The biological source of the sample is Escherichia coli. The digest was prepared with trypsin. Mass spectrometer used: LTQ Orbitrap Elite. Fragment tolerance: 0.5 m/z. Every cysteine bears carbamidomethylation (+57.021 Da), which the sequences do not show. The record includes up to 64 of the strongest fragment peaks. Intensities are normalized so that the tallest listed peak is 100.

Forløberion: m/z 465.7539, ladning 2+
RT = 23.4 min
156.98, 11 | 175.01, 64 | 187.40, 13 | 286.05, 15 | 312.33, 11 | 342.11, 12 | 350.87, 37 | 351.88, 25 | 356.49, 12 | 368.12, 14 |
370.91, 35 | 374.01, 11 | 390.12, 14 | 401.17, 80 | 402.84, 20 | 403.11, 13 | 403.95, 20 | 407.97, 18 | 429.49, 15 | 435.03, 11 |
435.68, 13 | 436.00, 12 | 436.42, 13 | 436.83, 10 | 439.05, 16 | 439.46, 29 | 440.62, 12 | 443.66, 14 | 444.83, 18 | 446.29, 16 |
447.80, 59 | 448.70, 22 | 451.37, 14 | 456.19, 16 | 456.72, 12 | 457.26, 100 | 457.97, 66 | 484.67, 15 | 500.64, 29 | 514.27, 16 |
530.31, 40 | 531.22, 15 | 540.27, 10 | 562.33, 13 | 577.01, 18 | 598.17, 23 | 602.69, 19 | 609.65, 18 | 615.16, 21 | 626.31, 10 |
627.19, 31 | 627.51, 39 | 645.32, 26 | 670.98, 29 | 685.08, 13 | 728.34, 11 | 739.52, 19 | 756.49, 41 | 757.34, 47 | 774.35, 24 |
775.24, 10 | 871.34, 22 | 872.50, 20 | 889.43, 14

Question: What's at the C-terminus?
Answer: Arginine, R.

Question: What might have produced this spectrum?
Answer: REDLIER
Estimated confidence: secure

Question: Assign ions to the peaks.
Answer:
* 175.01 = y_1
* 286.05 = b_2
* 401.17 = b_3
* 456.72 = precursor-H2O++
* 514.27 = b_4
* 530.31 = y_4
* 531.22 = y_4 isotope
* 627.51 = b_5
* 645.32 = y_5
* 756.49 = b_6
* 774.35 = y_6
* 775.24 = y_6 isotope

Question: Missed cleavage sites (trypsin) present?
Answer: 1 (after R1).

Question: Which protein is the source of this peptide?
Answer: Alpha-galactosidase (melA, P06720), residues 281 to 287.